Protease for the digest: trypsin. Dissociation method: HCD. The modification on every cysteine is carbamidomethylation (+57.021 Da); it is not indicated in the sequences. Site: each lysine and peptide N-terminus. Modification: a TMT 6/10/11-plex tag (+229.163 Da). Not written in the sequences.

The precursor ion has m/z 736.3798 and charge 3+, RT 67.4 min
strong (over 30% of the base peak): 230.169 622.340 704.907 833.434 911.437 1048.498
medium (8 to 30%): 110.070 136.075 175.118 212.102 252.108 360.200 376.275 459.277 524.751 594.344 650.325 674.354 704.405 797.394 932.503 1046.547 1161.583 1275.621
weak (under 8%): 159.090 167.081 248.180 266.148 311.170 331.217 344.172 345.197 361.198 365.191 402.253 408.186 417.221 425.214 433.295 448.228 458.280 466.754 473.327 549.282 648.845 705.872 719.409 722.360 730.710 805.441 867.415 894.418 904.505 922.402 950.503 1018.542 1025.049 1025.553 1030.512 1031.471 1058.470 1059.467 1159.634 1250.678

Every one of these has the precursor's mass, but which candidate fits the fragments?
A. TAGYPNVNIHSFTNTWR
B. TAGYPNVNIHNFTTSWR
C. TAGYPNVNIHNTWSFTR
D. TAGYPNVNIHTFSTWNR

Option B: TAGYPNVNIHNFTTSWR.

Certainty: 99%
What each peak is:
110.070	imm(H)
136.075	imm(Y)
159.090	imm(W)
175.118	y1
212.102	internal PN
230.169	intact tag
252.108	internal HN
311.170	internal PNV
331.217	b1
344.172	y2-NH3
361.198	y2
365.191	internal NIH
402.253	b2
425.214	internal PNVN
448.228	y3
459.277	b3
524.751	y8^2
549.282	y4
594.344	a4
622.340	b4
648.845	b10^2
650.325	y5
705.872	b11^2
797.394	y6
805.441	a6
833.434	b6
894.418	y7-NH3
904.505	a7
911.437	y7
932.503	b7
1031.471	y8-NH3
1046.547	b8
1048.498	y8
1159.634	b9
1161.583	y9
1275.621	y10